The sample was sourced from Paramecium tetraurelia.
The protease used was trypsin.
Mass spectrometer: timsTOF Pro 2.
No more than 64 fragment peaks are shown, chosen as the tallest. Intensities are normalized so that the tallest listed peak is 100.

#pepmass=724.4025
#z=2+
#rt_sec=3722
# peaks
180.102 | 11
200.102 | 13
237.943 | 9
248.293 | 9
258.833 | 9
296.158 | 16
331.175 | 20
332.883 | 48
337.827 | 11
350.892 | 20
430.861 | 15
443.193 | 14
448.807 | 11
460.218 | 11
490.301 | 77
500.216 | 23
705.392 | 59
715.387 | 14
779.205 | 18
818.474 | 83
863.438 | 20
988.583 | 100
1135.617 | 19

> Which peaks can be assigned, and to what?
y4 490.301
y6 705.392
y7 818.474
y9 988.583
y10 1135.617
b2 200.102
b4 460.218
b3-NH3 296.158
b4-NH3 443.193
b5-NH3 500.216

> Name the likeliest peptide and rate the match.
- QALM(ox)GIISQPFVK	confident, 99%

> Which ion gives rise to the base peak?
At m/z 988.583 the ion is y9, which denotes the last 9 residues (GIISQPFVK), charge 1+.

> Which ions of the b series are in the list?
b2 and b4.

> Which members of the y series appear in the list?
y4, y6, y7, y9 and y10.

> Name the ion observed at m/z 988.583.
The ion y9 accounts for m/z 988.583: the last 9 residues (GIISQPFVK), charge 1+.